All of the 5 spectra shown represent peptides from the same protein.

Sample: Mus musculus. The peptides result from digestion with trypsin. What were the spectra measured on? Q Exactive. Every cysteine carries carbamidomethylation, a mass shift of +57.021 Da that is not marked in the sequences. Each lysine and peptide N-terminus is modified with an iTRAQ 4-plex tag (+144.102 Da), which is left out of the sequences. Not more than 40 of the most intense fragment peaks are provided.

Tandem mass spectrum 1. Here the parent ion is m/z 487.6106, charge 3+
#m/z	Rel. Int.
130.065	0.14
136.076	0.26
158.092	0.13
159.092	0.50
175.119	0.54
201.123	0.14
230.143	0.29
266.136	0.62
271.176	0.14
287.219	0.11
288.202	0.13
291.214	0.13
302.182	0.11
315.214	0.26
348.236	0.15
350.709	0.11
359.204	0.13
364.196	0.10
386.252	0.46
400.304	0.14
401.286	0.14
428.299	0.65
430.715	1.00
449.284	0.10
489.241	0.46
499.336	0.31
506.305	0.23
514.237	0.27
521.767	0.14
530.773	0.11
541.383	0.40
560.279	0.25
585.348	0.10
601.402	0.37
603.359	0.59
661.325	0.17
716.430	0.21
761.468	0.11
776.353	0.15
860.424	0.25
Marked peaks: 175.119 (y1+ +R) | 288.202 (y2+ +L) | 401.286 (y3+ +L) | 601.402 (y5+ +IS) | 716.430 (y6+ +D) | 266.136 (b3++ +DRD) | 860.424 (b6+ +LTD) | 430.715 (b6++) | 530.773 (b8++ +IS) | 158.092 (y1-NH3+) | 271.176 (y2-NH3+) | 514.237 (b3-NH3+) | 364.196 (b5-H2O++) | 521.767 (b8-H2O++)
Putative peptide: DRDLTDISLLR
How sure: firm, 99%

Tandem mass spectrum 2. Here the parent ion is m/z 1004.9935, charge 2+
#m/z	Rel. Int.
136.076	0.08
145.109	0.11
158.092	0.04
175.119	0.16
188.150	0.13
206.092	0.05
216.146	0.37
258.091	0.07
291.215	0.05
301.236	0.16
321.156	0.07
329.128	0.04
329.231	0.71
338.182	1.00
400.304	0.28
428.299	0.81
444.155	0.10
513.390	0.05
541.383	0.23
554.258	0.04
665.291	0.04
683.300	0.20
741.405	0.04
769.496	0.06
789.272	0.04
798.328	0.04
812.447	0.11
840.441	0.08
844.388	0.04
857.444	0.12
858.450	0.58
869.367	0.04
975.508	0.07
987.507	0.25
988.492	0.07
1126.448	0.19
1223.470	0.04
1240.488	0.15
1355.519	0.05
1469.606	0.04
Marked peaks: 175.119 (y1+ +R) | 338.182 (y2+ +Y) | 554.258 (y4+ +TD) | 683.300 (y5+ +E) | 798.328 (y6+ +D) | 869.367 (y7+ +A) | 1126.448 (y9+ +PC) | 1240.488 (y10+ +N) | 1355.519 (y11+ +D) | 216.146 (b1+ +A) | 329.231 (b2+ +L) | 428.299 (b3+ +V) | 541.383 (b4+ +L) | 769.496 (b6+ +LD) | 158.092 (y1-NH3+) | 321.156 (y2-NH3+) | 665.291 (y5-H2O+) | 1223.470 (y10-NH3+) | 188.150 (a1+) | 301.236 (a2+) | 400.304 (a3+) | 513.390 (a4+) | 258.091 (int PC) | 329.128 (int PCA) | 444.155 (int PCAD) | 136.076 (imm(Y)) | 145.109 (intact tag)
Putative peptide: ALVLLDNPCADETDYR
How sure: firm, 99%

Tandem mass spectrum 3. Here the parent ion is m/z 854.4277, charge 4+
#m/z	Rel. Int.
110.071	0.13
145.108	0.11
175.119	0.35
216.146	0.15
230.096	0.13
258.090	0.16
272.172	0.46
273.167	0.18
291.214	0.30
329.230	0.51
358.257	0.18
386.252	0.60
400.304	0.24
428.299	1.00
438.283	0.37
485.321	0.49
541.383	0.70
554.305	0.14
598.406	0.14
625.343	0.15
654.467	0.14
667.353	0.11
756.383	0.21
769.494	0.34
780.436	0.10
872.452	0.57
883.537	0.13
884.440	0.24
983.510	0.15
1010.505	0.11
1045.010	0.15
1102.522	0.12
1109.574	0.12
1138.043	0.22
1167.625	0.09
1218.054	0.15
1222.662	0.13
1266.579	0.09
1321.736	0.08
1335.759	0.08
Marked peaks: 175.119 (y1+ +R) | 554.305 (y4+ +HLE) | 625.343 (y5+ +A) | 756.383 (y6+ +M) | 884.440 (y7+ +Q) | 983.510 (y8+ +V) | 1167.625 (y10+ +AL) | 872.452 (y14++) | 1045.010 (y17++ +ETD) | 1102.522 (y18++ +D) | 1138.043 (y19++ +A) | 1218.054 (y20++ +C) | 1266.579 (y21++ +P) | 216.146 (b1+ +A) | 329.230 (b2+ +L) | 428.299 (b3+ +V) | 541.383 (b4+ +L) | 654.467 (b5+ +L) | 769.494 (b6+ +D) | 883.537 (b7+ +N) | 400.304 (a3+) | 230.096 (int PC-CO) | 258.090 (int PC) | 110.071 (imm(H)) | 145.108 (intact tag)
Putative peptide: ALVLLDNPCADETDYRQEALVQMAHLER
How sure: firm, 99%

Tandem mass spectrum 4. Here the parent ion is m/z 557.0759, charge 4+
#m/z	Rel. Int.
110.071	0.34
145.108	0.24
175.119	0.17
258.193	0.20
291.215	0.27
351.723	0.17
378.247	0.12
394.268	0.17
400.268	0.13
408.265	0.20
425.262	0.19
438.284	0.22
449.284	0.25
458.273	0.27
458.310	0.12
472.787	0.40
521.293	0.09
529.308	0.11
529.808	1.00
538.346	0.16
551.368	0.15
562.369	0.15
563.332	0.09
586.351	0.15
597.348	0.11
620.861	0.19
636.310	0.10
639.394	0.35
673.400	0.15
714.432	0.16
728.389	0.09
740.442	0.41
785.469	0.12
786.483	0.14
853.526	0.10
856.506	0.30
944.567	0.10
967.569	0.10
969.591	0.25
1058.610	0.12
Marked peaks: 175.119 (y1+ +R) | 425.262 (y3+ +HL) | 538.346 (y4+ +L) | 639.394 (y5+ +T) | 740.442 (y6+ +T) | 853.526 (y7+ +L) | 967.569 (y8+ +N) | 351.723 (b4++) | 408.265 (b5++ +L) | 944.567 (b6+ +E) | 472.787 (b6++) | 1058.610 (b7+ +N) | 529.808 (b7++) | 586.351 (b8++ +L) | 521.293 (b7-NH3++) | 620.861 (b9-H2O++) | 110.071 (imm(H)) | 145.108 (intact tag)
Putative peptide: KVEGLENLSNLTTLHLR
How sure: firm, 99%

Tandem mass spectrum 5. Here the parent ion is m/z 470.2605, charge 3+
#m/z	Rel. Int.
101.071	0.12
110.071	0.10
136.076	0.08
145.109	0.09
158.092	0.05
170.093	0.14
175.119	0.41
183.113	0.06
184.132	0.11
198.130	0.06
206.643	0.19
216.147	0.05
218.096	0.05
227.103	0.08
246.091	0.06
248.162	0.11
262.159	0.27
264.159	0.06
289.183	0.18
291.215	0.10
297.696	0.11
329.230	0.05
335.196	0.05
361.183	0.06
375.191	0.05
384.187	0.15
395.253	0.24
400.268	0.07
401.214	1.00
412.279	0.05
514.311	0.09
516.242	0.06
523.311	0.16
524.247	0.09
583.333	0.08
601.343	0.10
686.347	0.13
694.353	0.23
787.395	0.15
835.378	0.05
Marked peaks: 175.119 (y1+ +R) | 401.214 (y3+ +PE) | 516.242 (y4+ +D) | 686.347 (y6+ +GL) | 787.395 (y7+ +T) | 395.253 (b2+ +IH) | 198.130 (b2++) | 523.311 (b3+ +Q) | 262.159 (b3++) | 158.092 (y1-NH3+) | 384.187 (y3-NH3+) | 227.103 (int PE) | 101.071 (imm(Q)) | 110.071 (imm(H)) | 145.109 (intact tag)
Putative peptide: IHQVTGLDPER
How sure: firm, 99%

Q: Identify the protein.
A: Leucine-rich repeat-containing protein 23 (Lrrc23, O35125).

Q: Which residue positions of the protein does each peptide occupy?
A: DRDLTDISLLR (75-85), IHQVTGLDPER (164-174), KVEGLENLSNLTTLHLR (211-227), ALVLLDNPCADETDYR (271-286), ALVLLDNPCADETDYRQEALVQMAHLER (271-298).

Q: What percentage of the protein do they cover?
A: 67 of its 340 residues (20%).